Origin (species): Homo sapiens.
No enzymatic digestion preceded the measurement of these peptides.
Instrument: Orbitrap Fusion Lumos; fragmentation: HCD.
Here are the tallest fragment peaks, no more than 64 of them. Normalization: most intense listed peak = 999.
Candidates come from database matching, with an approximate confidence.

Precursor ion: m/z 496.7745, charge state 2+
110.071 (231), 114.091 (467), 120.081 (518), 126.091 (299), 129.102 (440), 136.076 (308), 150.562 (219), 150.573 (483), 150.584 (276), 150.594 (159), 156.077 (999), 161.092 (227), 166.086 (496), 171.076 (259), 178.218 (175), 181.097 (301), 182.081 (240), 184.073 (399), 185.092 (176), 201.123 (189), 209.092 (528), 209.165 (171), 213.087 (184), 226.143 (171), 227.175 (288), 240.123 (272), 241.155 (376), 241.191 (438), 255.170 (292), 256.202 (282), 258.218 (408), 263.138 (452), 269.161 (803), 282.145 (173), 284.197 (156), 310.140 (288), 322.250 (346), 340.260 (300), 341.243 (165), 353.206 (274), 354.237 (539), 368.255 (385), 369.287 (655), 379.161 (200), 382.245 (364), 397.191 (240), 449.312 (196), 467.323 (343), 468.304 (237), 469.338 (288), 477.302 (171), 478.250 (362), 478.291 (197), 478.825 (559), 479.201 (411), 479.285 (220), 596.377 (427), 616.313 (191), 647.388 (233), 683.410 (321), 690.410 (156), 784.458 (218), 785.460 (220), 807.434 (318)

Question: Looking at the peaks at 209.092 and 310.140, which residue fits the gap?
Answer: For a gap of 101.048, the match is threonine (T), with residue mass 101.048.

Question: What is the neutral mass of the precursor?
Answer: Take the m/z, subtract 1.00728, multiply what remains by 2, and you get 991.534 Da.

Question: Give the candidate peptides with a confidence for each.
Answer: {"(-17.03)-QPTSTIILH": "99%"}

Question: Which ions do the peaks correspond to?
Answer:
156.077: y1
269.161: y2
382.245: y3
596.377: y5
683.410: y6
784.458: y7
209.092: b2
310.140: b3
379.161: b4-H2O
181.097: a2
282.145: a3
340.260: IIL internal
110.071: Imm-H
785.460: y7 iso1

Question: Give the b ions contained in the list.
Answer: b2 and b3.

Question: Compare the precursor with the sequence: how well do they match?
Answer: Error in ppm: +0.6 (calculated m/z 496.7742).

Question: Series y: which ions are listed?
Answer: y1, y2, y3, y5, y6 and y7.

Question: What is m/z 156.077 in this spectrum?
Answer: The annotation at m/z 156.077 is y1, which stands for the last residue (H), charge 1+.